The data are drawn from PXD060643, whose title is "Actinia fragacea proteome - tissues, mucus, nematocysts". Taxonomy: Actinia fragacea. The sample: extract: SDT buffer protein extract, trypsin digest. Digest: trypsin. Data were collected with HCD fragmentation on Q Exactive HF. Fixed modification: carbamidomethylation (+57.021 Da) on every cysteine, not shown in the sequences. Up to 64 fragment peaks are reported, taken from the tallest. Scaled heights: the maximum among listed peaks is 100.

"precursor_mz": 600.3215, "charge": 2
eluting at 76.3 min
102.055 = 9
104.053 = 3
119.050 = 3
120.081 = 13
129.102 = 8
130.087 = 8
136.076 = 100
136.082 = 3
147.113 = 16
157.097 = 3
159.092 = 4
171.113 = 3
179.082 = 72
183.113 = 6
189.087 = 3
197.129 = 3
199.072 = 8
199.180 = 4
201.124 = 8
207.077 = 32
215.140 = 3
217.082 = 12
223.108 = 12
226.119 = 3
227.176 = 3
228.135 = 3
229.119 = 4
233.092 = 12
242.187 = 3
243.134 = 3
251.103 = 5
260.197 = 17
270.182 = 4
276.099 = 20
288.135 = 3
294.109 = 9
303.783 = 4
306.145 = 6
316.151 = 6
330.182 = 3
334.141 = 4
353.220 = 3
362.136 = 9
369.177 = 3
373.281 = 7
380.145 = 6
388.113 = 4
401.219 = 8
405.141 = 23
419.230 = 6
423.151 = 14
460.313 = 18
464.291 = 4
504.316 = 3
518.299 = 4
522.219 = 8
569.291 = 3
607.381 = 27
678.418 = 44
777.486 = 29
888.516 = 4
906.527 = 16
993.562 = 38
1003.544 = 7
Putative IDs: {"(carb)-YSEVAFSLLK": "probable"}
PTMs: carbamylation on the N-terminus
Formula: C56H86N12O17
Theoretical neutral mass: 1198.6234 Da
Explained intensity: 82%
Bond coverage: 9 of 9
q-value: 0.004
From protein: chitinase (LOC116307000, A0A6P8J0J2)
Position in protein: 332-341
Order not shown by the fragments: none
Identified fragments: 147.113 (y1) | 260.197 (y2) | 373.281 (y3) | 460.313 (y4) | 607.381 (y5) | 678.418 (y6) | 777.486 (y7) | 906.527 (y8) | 993.562 (y9) | 207.077 (b1) | 294.109 (b2) | 423.151 (b3) | 522.219 (b4) | 129.102 (y1-H2O) | 130.087 (y1-NH3) | 242.187 (y2-H2O) | 888.516 (y8-H2O) | 276.099 (b2-H2O) | 405.141 (b3-H2O) | 179.082 (a1) | 171.113 (VA internal) | 183.113 (SL-H2O internal) | 189.087 (SE-CO internal) | 199.072 (SE-H2O internal) | 199.180 (LL-CO internal) | 201.124 (SL internal) | 217.082 (SE internal) | 227.176 (LL internal) | 229.119 (EV internal) | 288.135 (AFS-H2O internal) | 306.145 (AFS internal) | 316.151 (SEV internal) | 419.230 (AFSL internal) | 102.055 (immonium E) | 120.081 (immonium F) | 136.076 (immonium Y)